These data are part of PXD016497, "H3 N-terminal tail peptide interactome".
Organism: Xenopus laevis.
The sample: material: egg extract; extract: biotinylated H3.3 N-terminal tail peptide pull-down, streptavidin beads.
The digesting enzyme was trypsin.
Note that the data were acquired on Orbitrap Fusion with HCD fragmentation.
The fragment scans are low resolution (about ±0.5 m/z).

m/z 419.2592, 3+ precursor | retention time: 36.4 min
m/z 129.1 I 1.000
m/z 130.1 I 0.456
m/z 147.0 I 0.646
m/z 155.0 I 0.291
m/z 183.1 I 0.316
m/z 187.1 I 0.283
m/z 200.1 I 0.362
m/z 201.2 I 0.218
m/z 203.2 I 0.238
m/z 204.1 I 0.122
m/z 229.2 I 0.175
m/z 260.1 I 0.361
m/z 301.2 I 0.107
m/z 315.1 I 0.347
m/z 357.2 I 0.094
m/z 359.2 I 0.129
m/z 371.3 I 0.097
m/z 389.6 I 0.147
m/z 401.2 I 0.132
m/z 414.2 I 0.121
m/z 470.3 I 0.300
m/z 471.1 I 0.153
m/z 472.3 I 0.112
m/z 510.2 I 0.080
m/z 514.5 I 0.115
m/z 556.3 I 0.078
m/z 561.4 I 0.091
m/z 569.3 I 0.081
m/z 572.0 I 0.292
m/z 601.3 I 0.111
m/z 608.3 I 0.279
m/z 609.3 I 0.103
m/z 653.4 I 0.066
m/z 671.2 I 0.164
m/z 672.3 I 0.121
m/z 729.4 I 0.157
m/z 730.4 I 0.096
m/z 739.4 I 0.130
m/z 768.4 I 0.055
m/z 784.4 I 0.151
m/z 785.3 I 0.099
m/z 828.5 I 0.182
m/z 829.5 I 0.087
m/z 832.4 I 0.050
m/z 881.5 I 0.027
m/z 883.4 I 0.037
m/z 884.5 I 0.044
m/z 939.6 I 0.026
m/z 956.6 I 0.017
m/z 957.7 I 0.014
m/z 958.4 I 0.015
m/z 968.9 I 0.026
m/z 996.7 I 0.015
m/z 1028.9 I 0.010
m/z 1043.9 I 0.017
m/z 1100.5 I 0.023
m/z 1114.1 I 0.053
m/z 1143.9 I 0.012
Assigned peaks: 147.0 is y1, 260.1 is y2, 359.2 is y3, 472.3 is y4, 601.3 is y5, 301.2 is y5 2+, 729.4 is y6, 828.5 is y7, 956.6 is y8, 514.5 is y9 2+, 572.0 is y10 2+, 229.2 is b2, 784.4 is b7, 129.1 is y1-H2O, 939.6 is y8-NH3, 510.2 is b5-NH3, 470.3 is y8-H2O 2+ or y8-NH3 2+, 730.4 is y6 iso1, 785.3 is b7 iso1, 829.5 is y7 iso1
Possible peptides:
- LDAQVKEIVLK (prob. 0.99)
Modified residues: none
Calculated monoisotopic mass: 1254.7547 Da
Share of listed intensity explained: 46%
Backbone bonds with an ion: 10 of 10
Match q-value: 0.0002
Order taken from the database: none